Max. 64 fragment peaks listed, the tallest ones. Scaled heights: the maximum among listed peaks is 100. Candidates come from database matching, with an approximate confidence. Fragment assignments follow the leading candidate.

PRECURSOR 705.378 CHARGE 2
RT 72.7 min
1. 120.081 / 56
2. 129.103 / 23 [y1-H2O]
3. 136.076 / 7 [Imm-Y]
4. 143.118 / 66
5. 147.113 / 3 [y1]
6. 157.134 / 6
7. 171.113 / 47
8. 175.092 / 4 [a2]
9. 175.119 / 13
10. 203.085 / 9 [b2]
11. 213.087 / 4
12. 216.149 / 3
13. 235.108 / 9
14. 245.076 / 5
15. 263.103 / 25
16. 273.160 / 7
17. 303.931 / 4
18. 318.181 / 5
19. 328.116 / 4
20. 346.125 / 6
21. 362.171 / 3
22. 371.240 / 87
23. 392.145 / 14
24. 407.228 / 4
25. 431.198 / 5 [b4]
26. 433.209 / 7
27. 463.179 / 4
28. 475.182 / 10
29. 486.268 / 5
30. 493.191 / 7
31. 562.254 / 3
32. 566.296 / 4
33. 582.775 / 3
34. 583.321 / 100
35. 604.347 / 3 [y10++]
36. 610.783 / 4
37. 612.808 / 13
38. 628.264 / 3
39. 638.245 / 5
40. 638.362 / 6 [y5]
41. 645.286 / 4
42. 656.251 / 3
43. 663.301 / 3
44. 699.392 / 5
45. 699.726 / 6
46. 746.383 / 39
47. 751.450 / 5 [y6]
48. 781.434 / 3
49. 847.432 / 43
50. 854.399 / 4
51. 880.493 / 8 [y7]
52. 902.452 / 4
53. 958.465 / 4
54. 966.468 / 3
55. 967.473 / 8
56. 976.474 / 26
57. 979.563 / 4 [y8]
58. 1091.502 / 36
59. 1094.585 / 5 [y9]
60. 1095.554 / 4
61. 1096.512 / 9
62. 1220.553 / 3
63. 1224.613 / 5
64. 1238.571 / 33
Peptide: MALDVEIATYRK - 90%
PTMs: none
Backbone bonds with an ion: 7 of 11
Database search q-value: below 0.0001
From protein: Desmin (Des, P31001)
Protein positions: 395-406
Organism: Mus musculus
Neutral mass: 1408.741 Da
Residues the ladder does not order: M1-A2, A8-R11
Likely interfering peptide: AVFDETYPDPVR [z=2] - 171.11 b2, 175.12 y1, 318.18 b3, 371.24 y3, 433.21 b4, 486.27 y4, 562.25 b5, 583.32 y5, 663.30 b6, 746.38 y6, 847.43 y7, 976.47 y8, 1091.50 y9, 1238.57 y10

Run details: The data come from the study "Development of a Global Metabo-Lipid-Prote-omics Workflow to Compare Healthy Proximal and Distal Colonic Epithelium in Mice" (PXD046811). Source organism: Mus musculus. The sample: genotype: wild type; health: healthy. The protease here was trypsin. Setup: Q Exactive HF-X, HCD.